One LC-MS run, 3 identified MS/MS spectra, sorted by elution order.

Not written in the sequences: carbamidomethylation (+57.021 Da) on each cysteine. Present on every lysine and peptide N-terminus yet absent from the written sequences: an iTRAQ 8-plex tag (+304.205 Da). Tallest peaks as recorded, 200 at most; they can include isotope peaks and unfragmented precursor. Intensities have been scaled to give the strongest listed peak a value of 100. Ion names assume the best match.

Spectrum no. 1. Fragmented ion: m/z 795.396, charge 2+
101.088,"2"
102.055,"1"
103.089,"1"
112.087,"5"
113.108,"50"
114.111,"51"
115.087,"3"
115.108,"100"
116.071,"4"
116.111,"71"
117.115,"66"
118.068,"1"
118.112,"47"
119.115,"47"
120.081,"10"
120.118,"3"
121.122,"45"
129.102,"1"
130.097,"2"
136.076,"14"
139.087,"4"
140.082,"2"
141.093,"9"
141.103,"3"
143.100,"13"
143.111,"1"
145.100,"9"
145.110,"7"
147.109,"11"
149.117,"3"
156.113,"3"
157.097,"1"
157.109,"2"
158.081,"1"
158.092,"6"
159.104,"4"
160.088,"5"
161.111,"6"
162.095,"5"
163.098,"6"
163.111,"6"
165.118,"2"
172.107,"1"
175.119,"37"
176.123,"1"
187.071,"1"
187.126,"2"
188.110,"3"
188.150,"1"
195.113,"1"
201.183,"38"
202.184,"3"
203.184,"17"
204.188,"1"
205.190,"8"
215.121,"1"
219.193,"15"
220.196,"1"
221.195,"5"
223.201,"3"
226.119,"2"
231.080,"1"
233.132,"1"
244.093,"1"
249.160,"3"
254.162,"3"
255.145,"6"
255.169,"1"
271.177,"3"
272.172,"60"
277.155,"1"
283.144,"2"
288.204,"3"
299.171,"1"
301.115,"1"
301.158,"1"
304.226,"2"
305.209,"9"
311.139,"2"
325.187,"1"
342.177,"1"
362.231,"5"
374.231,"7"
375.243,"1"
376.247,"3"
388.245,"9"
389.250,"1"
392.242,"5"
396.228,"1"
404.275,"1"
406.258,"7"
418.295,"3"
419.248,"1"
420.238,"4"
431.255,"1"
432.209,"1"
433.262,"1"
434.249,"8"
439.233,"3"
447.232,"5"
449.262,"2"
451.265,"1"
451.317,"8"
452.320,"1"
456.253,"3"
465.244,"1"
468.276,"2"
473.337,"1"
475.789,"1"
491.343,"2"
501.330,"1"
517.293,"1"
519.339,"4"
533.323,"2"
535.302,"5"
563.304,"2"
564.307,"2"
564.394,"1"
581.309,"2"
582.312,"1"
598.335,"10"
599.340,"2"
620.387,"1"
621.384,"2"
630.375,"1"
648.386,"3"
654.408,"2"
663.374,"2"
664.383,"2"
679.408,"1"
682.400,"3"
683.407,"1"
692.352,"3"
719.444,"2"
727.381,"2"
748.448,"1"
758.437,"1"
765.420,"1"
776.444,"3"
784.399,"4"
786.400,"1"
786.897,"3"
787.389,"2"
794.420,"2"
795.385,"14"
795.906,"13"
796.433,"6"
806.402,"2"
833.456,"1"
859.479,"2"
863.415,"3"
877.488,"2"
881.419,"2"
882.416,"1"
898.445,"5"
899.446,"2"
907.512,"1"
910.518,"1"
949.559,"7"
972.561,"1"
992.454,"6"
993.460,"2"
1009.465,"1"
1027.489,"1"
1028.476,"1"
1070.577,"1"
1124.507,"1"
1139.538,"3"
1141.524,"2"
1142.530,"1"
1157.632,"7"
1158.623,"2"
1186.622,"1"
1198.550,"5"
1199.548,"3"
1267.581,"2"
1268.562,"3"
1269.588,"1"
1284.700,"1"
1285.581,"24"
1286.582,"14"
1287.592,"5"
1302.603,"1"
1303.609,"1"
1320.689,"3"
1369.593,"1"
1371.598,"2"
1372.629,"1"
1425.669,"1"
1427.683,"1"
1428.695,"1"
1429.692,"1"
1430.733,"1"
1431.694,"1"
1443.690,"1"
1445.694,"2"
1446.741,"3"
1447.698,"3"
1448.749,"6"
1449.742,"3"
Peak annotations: y1 at 175.119, y2 at 288.204, y3 at 451.265, y4 at 598.335, y5 at 727.381, y6 at 784.399, y7 at 898.445, y8 at 1027.489, y9 at 1141.524, y10 at 1198.550, b1 at 392.242, b2 at 449.262, b3 at 563.304, b4 at 692.352, b5 at 806.402, b6 at 863.415, b7 at 992.454, b8 at 1139.538, b9 at 1302.603, y1-H2O at 157.109, y1-NH3 at 158.092, y2-NH3 at 271.177, y4-NH3 at 581.309, y7-NH3 at 881.419, y8-H2O at 1009.465, y9-NH3 at 1124.507, b2-H2O at 431.255, b9-NH3 at 1285.581, prec-H2O^2+ at 786.400, prec-NH3^2+ at 786.897, int(GNE) at 301.115, imm E at 102.055, imm R-NH3 at 112.087, imm Y at 136.076, reporter ion at 113.108, reporter ion at 114.111, reporter ion at 115.108, reporter ion at 116.111, reporter ion at 117.115, reporter ion at 118.112, reporter ion at 119.115, reporter ion at 120.118, reporter ion at 121.122, y1 13C at 176.123, y4-NH3 13C at 582.312, y4 13C at 599.340, y7-NH3 13C at 882.416, y7 13C at 899.446, b7 13C at 993.460, y9 13C at 1142.530, y10 13C at 1199.548, b9-NH3 13C at 1286.582, b9-NH3 13C2 at 1287.592, b9 13C at 1303.609
Putative peptide: SGNENGEFYLR (99%)
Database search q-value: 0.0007; Observed mass: 1588.777 Da

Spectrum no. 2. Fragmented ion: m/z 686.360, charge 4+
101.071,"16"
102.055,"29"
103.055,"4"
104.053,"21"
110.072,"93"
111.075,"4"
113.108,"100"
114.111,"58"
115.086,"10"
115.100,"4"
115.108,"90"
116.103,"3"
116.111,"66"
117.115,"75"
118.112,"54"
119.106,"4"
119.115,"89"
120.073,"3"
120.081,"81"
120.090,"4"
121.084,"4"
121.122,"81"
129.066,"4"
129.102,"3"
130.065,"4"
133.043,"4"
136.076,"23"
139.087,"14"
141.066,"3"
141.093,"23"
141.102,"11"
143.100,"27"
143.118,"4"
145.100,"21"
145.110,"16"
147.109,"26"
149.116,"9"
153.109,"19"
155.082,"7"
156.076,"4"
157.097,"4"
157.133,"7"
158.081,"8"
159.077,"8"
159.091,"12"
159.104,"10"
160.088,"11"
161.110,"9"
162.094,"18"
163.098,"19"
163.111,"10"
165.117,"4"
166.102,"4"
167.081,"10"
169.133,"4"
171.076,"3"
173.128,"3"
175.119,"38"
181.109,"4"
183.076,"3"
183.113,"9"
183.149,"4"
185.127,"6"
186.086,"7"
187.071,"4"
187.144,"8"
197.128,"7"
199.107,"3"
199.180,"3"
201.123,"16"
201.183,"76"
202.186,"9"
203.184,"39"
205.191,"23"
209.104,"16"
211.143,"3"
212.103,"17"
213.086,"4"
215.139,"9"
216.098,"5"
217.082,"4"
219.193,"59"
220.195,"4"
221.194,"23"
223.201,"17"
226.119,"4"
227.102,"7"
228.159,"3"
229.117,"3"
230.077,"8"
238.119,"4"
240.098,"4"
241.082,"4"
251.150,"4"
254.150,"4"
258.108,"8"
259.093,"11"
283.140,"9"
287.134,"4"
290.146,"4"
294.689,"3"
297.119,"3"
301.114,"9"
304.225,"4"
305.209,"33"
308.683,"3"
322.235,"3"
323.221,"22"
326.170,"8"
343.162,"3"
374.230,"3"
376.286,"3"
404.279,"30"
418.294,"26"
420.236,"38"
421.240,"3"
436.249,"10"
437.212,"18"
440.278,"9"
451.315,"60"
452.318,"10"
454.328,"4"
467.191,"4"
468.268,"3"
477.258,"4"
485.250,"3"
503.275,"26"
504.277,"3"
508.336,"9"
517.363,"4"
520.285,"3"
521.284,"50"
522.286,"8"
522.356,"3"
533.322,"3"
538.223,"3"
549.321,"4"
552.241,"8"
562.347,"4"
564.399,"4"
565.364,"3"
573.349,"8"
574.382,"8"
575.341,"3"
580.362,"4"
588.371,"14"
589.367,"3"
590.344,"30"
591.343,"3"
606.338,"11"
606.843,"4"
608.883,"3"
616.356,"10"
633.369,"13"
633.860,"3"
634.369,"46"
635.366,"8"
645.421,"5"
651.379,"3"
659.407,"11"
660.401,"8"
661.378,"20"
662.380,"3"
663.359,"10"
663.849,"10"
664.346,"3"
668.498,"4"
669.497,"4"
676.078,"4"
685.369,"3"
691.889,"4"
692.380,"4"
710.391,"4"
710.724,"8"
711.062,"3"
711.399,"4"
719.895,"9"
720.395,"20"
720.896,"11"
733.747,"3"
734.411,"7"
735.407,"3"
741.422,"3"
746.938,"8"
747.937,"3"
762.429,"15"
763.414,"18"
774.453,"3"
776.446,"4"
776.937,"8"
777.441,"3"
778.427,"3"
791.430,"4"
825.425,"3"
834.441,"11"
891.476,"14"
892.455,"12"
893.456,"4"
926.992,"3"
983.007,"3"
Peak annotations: y1 at 175.119, y2 at 290.146, y3 at 437.212, y4 at 552.241, y6^2+ at 549.321, y7^2+ at 606.338, y8^2+ at 663.359, y9^2+ at 719.895, y10^2+ at 776.446, b1 at 420.236, b2 at 521.284, b3 at 634.369, b4 at 762.429, b5 at 891.476, b2-H2O at 503.275, b3-H2O at 616.356, imm Q at 101.071, imm E at 102.055, reporter ion at 113.108, reporter ion at 114.111, reporter ion at 115.108, reporter ion at 116.103, reporter ion at 116.111, reporter ion at 117.115, reporter ion at 118.112, reporter ion at 119.106, reporter ion at 119.115, reporter ion at 121.122, b1 13C at 421.240, b2-H2O 13C at 504.277, b2 13C at 522.286, y7^2+ 13C at 606.843, b3 13C at 635.366
Putative peptide: DTLQEANDILNNLKDFDR (90%)
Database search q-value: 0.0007; Observed mass: 2741.411 Da

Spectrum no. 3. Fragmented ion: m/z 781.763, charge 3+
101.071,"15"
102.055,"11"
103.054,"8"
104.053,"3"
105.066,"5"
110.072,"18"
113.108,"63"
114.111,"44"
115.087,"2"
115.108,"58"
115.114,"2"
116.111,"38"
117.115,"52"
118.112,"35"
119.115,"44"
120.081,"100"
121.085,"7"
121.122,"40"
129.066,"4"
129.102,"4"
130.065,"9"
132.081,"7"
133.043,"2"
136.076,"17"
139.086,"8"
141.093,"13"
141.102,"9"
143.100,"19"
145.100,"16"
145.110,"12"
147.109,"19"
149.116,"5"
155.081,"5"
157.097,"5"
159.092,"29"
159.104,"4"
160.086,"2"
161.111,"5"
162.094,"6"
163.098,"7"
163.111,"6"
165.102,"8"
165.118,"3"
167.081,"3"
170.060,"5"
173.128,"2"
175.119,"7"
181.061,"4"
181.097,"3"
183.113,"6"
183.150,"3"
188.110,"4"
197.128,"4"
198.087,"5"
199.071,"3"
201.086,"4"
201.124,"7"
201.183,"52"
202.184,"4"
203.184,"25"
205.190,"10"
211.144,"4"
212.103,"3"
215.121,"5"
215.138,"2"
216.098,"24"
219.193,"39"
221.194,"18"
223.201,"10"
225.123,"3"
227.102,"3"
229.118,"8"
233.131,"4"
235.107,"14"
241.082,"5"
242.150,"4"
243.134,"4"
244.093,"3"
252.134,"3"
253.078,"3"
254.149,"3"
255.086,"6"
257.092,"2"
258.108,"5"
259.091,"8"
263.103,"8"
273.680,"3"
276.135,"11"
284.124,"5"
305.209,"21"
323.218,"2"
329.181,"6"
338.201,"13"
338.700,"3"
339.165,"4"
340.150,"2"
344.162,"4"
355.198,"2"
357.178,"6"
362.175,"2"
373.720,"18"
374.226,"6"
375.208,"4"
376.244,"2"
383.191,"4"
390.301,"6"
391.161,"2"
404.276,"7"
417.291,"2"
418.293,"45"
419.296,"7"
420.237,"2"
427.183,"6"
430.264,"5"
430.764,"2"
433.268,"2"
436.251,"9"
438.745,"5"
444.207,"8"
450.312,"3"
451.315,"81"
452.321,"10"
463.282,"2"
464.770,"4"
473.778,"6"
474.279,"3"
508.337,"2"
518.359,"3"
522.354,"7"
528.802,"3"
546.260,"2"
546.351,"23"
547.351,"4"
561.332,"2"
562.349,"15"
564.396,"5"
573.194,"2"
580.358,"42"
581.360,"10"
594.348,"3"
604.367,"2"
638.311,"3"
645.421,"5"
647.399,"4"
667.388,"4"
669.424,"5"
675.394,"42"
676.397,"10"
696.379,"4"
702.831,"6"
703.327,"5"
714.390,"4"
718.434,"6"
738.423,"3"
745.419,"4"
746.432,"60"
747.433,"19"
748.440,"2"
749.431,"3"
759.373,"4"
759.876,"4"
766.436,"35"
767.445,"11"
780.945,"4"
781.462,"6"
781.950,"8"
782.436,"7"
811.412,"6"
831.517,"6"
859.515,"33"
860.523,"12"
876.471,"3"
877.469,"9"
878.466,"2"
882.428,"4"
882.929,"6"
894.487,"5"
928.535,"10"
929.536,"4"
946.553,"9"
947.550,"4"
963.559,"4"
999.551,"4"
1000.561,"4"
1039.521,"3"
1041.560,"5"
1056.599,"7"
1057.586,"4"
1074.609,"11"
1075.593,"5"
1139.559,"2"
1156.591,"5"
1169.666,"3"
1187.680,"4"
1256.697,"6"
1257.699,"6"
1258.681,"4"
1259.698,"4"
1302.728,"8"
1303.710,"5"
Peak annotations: y1 at 451.315, y2 at 580.358, y3 at 766.436, y4 at 894.487, y5 at 1041.560, y6 at 1156.591, b1 at 418.293, b2 at 546.351, b3 at 675.394, b4 at 746.432, b5 at 859.515, b6 at 946.553, b7 at 1074.609, b8 at 1187.680, b9 at 1302.728, y2-H2O at 562.349, y3-NH3^2+ at 375.208, y4-H2O at 876.471, y4-NH3 at 877.469, y4-H2O^2+ at 438.745, y6-NH3 at 1139.559, b6-H2O at 928.535, b7-H2O at 1056.599, b7-NH3 at 1057.586, b8-H2O at 1169.666, a1 at 390.301, a2 at 518.359, a3 at 647.399, a4 at 718.434, a5 at 831.517, int(LS-CO) at 173.128, int(LS-H2O) at 183.113, int(SQ-H2O) at 198.087, int(EA) at 201.086, int(LS) at 201.124, int(SQ) at 216.098, int(LD) at 229.118, int(DF-CO) at 235.107, int(QL) at 242.150, int(QE) at 258.108, int(DF) at 263.103, int(FQ) at 276.135, int(LSQ) at 329.181, int(QLD) at 357.178, int(DFQ) at 391.161, int(SQLD) at 444.207, imm Q at 101.071, imm E at 102.055, imm W at 159.092, cleaved tag at 305.209, reporter ion at 113.108, reporter ion at 114.111, reporter ion at 115.108, reporter ion at 115.114, reporter ion at 116.111, reporter ion at 117.115, reporter ion at 118.112, reporter ion at 119.115, reporter ion at 121.122, b1 13C at 419.296, y1 13C at 452.321, b2 13C at 547.351, y2 13C at 581.360, b3 13C at 676.397, b4 13C at 747.433, b4 13C2 at 748.440, y3 13C at 767.445, b5 13C at 860.523, y4-NH3 13C at 878.466, b6-H2O 13C at 929.536, b6 13C at 947.550
Putative peptide: LQEALSQLDFQWEK (99%)
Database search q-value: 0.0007; Observed mass: 2342.267 Da

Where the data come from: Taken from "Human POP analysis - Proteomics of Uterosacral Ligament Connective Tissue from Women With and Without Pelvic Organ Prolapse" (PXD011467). This sample is of Homo sapiens origin. Tissue ground in liquid nitrogen, extracted in SDS/DTT/Tris buffer at 95 °C with sonication, tryptic digestion, iTRAQ labelling, LC-MS/MS on a Q Exactive. Sample details: material: uterosacral ligament connective tissue. Proteins were cut into peptides with trypsin. Which instrument? Q Exactive.